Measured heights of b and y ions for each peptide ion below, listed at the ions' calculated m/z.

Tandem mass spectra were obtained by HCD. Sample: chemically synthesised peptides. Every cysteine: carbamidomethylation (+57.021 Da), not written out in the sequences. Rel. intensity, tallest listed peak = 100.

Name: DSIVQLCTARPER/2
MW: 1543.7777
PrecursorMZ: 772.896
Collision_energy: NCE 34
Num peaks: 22
175.119 40 y1
203.066 5 b2
316.150 33 b3
365.204 3 y6++
401.214 30 y3
415.219 16 b4
445.219 2 y7++
501.761 6 y8++
543.277 6 b5
565.790 6 y9++
615.325 10 y10++
628.353 3 y5
656.361 5 b6
671.867 5 y11++
715.383 100 y12++
729.400 2 y6
889.431 9 y7
1002.515 7 y8
1130.573 6 y9
1144.578 16 b10
1229.642 4 y10
1370.673 18 b12

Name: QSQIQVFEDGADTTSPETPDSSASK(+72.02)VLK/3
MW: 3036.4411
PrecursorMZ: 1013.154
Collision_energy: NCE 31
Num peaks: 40
147.113 19 y1
216.098 12 b2
260.197 11 y2
344.156 37 b3
359.265 7 y3
457.241 36 b4
552.301 40 y10++
559.381 6 y4
585.299 19 b5
602.825 21 y11++
646.413 14 y5
667.346 40 y12++
684.367 46 b6
715.872 60 y13++
717.451 6 y6
759.388 23 y14++
804.483 8 y7
831.436 14 b7
891.515 14 y8
953.468 2 y18++
960.479 11 b8
1006.542 10 y9
1039.492 3 y20++
1075.505 9 b9
1103.594 100 y10
1104.014 2 y21++
1132.527 10 b10
1177.548 1 y22++
1203.564 2 b11
1204.642 27 y11
1291.111 3 y24++
1318.591 3 b12
1333.685 7 y12
1419.639 2 b13
1430.737 78 y13
1517.769 14 y14
1520.686 3 b14
1607.718 1 b15
1618.817 8 y15
1719.865 1 y16

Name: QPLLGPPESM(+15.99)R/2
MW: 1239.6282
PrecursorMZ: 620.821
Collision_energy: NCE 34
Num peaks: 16
175.119 40 y1
226.119 10 b2
318.145 4 y5++
339.203 14 b3
366.671 47 y6++
395.182 6 y7++
409.186 10 y3
509.308 4 b5
538.229 3 y4
556.792 2 y10++
635.282 40 y5
732.334 55 y6
789.356 100 y7
902.440 17 y8
1015.524 19 y9
1112.577 3 y10